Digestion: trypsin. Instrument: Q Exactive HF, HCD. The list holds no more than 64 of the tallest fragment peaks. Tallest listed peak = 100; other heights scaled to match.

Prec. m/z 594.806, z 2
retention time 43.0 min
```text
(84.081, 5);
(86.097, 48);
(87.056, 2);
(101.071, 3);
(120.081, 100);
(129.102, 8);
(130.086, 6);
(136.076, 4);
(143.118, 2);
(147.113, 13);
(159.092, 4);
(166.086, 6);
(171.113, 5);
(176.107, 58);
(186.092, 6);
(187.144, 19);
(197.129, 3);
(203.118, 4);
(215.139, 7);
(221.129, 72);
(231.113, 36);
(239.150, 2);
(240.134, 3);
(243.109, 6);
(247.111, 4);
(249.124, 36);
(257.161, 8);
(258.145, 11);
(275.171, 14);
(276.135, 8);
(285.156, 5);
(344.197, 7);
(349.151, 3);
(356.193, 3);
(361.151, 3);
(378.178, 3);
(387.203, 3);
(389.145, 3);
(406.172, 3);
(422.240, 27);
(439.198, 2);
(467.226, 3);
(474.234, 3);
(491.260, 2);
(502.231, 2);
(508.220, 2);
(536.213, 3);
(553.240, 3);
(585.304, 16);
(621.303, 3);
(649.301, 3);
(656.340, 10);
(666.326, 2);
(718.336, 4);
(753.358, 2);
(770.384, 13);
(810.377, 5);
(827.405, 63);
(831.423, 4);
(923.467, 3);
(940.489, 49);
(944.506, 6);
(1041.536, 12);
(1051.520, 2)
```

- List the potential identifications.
  FTLGNAYFQK (confidence 99%)

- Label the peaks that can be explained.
  84.081 [immonium K-NH3], 86.097 [immonium L/I], 87.056 [immonium N], 101.071 [immonium Q], 120.081 [immonium F], 129.102 [y1-H2O], 130.086 [y1-NH3], 136.076 [immonium Y], 143.118 [internal-LG-CO], 147.113 [y1], 171.113 [internal-LG], 187.144 [internal-TL-CO], 197.129 [internal-TL-H2O], 215.139 [internal-TL], 221.129 [a2], 231.113 [b2-H2O], 243.109 [internal-GNA], 249.124 [b2], 257.161 [y2-H2O], 258.145 [y2-NH3], 275.171 [y2], 276.135 [internal-FQ], 285.156 [internal-LGN], 344.197 [b3-H2O], 349.151 [internal-NAY], 356.193 [internal-LGNA], 406.172 [internal-GNAY], 422.240 [y3], 439.198 [internal-YFQ], 585.304 [y4], 656.340 [y5], 753.358 [y6-NH3], 770.384 [y6], 810.377 [y7-NH3], 827.405 [y7], 923.467 [y8-NH3], 940.489 [y8], 1041.536 [y9]

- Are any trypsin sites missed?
  No site was missed.

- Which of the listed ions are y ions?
  y1, y2, y3, y4, y5, y6, y7, y8 and y9.

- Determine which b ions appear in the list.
  b2.

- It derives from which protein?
  Sll0837 protein (sll0837, P73762), residues 121 to 130.